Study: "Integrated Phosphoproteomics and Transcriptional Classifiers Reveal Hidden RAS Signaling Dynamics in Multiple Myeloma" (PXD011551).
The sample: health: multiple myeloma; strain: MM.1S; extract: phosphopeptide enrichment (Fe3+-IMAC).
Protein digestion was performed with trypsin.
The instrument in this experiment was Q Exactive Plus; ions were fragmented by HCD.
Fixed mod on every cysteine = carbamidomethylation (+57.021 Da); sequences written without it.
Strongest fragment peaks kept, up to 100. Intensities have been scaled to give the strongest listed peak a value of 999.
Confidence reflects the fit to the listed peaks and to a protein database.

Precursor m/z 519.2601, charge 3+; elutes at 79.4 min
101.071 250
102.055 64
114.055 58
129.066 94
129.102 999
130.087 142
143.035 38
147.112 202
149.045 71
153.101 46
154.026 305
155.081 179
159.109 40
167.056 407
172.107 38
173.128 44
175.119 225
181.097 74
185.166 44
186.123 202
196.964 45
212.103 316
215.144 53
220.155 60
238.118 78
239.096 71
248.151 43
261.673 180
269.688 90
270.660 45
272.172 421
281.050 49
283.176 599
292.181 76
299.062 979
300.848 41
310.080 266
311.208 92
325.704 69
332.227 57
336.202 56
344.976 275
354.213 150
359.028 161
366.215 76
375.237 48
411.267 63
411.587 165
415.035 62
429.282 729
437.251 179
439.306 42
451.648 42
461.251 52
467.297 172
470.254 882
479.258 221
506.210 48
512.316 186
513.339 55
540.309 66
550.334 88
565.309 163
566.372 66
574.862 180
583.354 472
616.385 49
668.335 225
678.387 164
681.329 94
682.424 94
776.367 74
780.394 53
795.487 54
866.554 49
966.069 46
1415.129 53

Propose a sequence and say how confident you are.
1) GAT(ph)PGKALVAT(ph)PGKK (almost certain, 99%)

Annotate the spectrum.
147.112 y1, 332.227 y3, 429.282 y4, 215.144 y4²⁺, 681.329 y6, 780.394 y7, 129.066 b2, 310.080 b3, 776.367 b8, 129.102 y1-H2O, 130.087 y1-NH3, 512.316 y5-H3PO4, 583.354 y6-H3PO4, 292.181 y6-H3PO4²⁺, 682.424 y7-H3PO4, 866.554 y9-H3PO4, 574.862 y12-H3PO4²⁺, 212.103 b3-H3PO4, 565.309 b7-H3PO4, 678.387 b8-H3PO4, 101.071 a2, 283.176 int(PGK), 354.213 int(PGKA), 467.297 int(PGKAL)